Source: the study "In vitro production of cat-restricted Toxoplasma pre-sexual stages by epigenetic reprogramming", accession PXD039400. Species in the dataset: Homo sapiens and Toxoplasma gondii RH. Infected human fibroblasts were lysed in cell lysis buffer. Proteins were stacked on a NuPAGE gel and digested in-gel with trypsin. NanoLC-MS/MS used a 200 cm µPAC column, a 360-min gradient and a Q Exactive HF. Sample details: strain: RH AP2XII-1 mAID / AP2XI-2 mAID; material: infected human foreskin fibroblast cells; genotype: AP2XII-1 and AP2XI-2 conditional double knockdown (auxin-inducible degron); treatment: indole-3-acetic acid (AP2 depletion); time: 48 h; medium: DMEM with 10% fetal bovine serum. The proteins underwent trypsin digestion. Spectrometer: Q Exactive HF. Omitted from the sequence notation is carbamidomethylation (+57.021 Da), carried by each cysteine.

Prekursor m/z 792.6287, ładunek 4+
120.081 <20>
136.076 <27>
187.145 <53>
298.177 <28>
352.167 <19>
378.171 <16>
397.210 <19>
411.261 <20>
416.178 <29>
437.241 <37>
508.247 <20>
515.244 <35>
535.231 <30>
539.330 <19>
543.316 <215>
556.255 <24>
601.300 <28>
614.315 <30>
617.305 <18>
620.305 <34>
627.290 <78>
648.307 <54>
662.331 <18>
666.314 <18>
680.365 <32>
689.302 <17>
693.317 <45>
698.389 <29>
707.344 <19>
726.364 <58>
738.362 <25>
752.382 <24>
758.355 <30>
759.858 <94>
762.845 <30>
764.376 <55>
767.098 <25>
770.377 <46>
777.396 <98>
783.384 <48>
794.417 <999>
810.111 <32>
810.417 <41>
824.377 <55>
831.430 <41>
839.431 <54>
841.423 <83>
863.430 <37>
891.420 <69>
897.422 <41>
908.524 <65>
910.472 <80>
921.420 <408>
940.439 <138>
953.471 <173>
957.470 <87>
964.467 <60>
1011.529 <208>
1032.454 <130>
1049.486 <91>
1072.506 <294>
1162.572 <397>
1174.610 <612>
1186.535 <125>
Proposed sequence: TIDFVGHAVALYTSDDYLHQPMGQTMEK
Estimated probability: 90%
Modified residues: none; Molecular formula: C140H211N35O45S2; Precursor error: +3.7 ppm; From protein: Rab GDP dissociation inhibitor (BN1205_047060, B9PUM5); Protein's organism: Toxoplasma gondii; Precursor neutral mass: 3166.486 Da; Order taken from the database: T1-H7, V9-A10, L11-L18, G23-Q24, T25-K28
Peaks accounted for: y(8) 921.42, b(10) 1011.53, y(9)-NH3 1032.45, y(10) 1186.54, y(9) 1049.49, b(8) 841.42, y(7) 824.38, a(2) 187.15, b(7) 770.38, y(6) 693.32, immonium Y 136.08, b(7)-H2O 752.38, y(4) 508.25, immonium F 120.08